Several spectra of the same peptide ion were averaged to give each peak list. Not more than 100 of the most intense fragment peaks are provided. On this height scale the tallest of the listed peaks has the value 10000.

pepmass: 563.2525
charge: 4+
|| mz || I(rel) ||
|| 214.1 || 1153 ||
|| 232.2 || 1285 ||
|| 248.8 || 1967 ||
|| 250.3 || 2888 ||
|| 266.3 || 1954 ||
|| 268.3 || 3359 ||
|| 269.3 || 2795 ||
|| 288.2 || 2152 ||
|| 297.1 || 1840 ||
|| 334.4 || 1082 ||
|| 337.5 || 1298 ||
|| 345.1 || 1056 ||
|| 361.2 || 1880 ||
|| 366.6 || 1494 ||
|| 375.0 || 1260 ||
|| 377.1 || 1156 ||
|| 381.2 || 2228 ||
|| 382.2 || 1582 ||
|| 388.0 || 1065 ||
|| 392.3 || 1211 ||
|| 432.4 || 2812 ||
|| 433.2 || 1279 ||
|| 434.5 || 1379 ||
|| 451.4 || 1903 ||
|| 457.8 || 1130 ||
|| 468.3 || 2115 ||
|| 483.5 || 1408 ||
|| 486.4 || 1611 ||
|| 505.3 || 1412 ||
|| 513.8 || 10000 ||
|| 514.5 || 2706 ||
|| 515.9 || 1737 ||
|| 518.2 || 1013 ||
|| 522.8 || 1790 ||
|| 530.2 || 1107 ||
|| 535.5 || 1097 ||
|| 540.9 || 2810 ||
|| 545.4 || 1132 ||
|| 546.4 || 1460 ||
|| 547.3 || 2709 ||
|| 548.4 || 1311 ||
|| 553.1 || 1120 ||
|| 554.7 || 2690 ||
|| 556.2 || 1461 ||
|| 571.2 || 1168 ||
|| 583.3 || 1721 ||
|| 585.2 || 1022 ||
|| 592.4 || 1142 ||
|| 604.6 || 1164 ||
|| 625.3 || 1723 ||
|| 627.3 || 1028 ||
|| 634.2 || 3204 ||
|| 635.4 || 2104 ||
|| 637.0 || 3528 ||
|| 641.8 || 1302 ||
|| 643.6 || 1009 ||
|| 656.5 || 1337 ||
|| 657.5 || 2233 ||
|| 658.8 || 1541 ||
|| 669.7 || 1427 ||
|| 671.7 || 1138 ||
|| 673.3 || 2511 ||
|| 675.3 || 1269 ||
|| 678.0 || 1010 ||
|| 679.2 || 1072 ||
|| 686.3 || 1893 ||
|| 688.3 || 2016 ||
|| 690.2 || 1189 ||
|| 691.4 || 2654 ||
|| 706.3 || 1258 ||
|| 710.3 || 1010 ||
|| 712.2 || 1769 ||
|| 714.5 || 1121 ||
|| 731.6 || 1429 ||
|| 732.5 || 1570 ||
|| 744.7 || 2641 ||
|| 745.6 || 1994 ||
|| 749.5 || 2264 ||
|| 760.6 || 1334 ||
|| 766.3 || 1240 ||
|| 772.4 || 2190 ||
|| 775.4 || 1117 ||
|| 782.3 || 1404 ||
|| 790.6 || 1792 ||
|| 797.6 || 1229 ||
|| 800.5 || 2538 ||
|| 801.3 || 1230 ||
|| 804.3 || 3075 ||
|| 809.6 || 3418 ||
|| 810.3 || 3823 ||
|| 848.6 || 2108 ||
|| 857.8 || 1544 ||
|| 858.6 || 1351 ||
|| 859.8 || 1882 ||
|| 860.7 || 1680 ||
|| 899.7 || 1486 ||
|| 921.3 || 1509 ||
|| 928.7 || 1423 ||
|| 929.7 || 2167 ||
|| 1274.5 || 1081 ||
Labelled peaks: 361.2 (y2), 432.4 (y3), 547.3 (y4), 634.2 (y5), 691.4 (y6), 921.3 (y8), 1274.5 (y11), 706.3 (y12²⁺), 548.4 (y4 iso1)
Best candidate: SVM[Oxidation]TFGISHHTDETGSDAWR, 0.99
Chemical formula: C95H140N28O34S; Calculated mass: 2248.9807 Da; Bond coverage: 8 of 19

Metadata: The specimen is from Escherichia coli. Fragmentation by HCD. The fragment scans are low resolution (about ±0.5 m/z).